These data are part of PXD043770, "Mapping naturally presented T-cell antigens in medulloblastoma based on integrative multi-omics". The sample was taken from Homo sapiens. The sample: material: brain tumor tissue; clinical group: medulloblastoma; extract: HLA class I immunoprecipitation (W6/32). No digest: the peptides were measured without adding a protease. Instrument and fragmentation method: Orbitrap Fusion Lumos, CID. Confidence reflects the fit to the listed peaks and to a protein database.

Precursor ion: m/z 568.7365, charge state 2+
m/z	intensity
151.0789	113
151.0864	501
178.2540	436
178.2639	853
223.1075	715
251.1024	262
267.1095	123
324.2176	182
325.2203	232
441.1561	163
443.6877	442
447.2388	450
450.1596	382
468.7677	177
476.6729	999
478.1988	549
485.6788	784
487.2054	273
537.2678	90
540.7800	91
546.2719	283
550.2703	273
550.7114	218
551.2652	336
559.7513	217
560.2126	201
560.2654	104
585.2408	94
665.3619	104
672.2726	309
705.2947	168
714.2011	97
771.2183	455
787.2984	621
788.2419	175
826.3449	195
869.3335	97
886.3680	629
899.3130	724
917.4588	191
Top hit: SYVDSHHEY
Posterior probability: 99%
Competing matches: n/a
Calculated mass: 1135.4571 Da; Error: +1.2 ppm; Matched intensity: 29%; Bonds covered: 6 of 8; Species: Homo sapiens; Order not fixed by the main ion series: S1-Y2
Fragment ions:
223.1075,a2
251.1024,b2
443.6877,y7++
478.1988,b8++
585.2408,y4
672.2726,y5
787.2984,y6
826.3449,b7
886.3680,y7